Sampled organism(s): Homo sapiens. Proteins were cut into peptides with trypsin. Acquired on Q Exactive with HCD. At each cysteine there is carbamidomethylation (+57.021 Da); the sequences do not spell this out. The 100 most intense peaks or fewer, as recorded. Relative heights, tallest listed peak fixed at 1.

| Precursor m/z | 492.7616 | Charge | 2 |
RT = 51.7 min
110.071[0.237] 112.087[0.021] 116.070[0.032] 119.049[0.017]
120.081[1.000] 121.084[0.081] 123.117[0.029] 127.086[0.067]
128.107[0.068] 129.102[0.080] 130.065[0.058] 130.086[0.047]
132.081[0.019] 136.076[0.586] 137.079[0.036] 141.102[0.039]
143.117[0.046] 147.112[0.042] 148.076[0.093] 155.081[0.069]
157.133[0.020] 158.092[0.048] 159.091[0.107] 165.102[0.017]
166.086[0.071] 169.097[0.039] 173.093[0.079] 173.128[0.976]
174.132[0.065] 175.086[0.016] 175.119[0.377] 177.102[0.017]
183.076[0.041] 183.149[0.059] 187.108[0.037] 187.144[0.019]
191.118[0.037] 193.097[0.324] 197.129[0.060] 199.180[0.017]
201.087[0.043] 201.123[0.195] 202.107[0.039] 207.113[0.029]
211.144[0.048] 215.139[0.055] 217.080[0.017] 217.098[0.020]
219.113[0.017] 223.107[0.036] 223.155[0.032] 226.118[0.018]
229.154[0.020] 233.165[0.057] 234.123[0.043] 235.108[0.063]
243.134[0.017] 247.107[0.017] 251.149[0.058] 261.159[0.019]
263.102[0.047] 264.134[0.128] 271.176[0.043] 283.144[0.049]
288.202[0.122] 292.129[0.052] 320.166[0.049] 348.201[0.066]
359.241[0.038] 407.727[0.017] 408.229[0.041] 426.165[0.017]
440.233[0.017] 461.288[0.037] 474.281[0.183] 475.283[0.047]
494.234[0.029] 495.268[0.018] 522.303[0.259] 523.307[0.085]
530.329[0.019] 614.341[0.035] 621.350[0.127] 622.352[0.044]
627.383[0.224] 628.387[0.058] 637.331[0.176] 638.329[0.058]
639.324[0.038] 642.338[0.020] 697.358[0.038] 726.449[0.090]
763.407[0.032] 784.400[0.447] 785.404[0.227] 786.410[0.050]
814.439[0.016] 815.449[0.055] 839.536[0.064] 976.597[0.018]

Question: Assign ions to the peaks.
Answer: 175.119 (y1); 288.202 (y2); 359.241 (y3); 522.303 (y4); 637.331 (y5); 784.400 (y6); 201.123 (b2); 158.092 (y1-NH3); 271.176 (y2-NH3); 173.128 (a2); 207.113 (internal YA-CO); 233.165 (internal IF-CO); 235.108 (internal YA); 261.159 (internal IF); 263.102 (internal FD); 426.165 (internal FDY); 112.087 (immonium R-NH3); 120.081 (immonium F); 136.076 (immonium Y); 121.084 (immonium F M+1); 137.079 (immonium Y M+1); 174.132 (a2 M+1); 523.307 (y4 M+1); 638.329 (y5 M+1); 785.404 (y6 M+1); 786.410 (y6 M+2)

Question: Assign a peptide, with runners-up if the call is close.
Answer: SIFDYALR - 0.99